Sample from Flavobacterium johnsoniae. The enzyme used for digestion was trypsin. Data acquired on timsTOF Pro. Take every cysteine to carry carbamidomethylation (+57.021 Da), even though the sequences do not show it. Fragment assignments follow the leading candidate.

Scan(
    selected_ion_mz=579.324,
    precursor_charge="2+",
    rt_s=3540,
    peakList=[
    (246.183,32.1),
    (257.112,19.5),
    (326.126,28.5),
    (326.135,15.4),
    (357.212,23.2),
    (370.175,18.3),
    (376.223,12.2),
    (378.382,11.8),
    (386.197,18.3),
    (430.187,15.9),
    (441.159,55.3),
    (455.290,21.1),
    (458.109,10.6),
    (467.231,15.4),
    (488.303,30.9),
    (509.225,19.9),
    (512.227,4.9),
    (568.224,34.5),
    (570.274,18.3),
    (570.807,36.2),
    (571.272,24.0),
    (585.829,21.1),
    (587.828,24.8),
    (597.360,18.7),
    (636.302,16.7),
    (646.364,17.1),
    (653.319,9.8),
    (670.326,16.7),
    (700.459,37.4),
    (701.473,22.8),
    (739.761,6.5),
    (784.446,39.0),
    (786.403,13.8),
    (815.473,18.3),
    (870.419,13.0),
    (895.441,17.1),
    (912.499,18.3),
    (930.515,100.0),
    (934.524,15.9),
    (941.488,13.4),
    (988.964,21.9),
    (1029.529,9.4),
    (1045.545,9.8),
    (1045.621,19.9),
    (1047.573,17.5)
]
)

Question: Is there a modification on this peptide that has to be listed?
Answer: Nope.

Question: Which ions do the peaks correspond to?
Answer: 930.52 -> y(8); 441.16 -> b(4)-NH3; 700.46 -> y(6); 570.81 -> parent-NH3++; 246.18 -> y(2); 488.30 -> y(4); 571.27 -> b(5); 357.21 -> y(3)-H2O; 815.47 -> y(7); 912.50 -> y(8)-H2O; 895.44 -> b(8)-NH3; 326.14 -> b(3)-NH3; 653.32 -> b(6)-NH3

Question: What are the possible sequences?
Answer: LNDDLVIEVK (0.99)

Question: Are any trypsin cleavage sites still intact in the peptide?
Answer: No, none.